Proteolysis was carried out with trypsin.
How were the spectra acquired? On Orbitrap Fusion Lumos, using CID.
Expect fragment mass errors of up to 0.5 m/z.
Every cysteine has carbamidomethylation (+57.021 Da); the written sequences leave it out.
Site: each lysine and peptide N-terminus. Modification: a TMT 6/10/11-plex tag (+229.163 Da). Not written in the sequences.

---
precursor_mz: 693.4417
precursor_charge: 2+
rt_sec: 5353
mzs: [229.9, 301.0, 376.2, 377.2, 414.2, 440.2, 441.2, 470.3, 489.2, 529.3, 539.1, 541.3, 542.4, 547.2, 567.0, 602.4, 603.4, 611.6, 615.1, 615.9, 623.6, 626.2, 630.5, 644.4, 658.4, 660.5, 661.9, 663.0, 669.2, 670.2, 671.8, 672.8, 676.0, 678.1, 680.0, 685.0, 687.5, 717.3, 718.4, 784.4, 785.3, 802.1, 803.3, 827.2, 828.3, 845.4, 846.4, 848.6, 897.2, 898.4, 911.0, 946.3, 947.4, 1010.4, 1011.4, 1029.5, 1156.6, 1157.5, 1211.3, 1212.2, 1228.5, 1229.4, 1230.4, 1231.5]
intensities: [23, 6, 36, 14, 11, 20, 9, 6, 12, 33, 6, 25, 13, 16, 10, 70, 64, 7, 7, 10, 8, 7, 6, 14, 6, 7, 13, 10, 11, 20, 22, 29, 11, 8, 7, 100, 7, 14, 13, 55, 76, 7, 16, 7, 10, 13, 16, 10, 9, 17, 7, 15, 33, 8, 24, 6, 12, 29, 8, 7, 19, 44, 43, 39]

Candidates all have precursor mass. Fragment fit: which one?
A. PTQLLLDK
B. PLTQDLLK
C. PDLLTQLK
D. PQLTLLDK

B, peptide PLTQDLLK. b and y ions matched: 4 for A, 12 for B, 5 for C and 4 for D.

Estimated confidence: confident
Fragment assignments:
y1	376.2
y5-H2O 2+	414.2
b2	440.2
y2	489.2
b3	541.3
y3	602.4
y4	717.3
b5	784.4
y5	845.4
b7	1010.4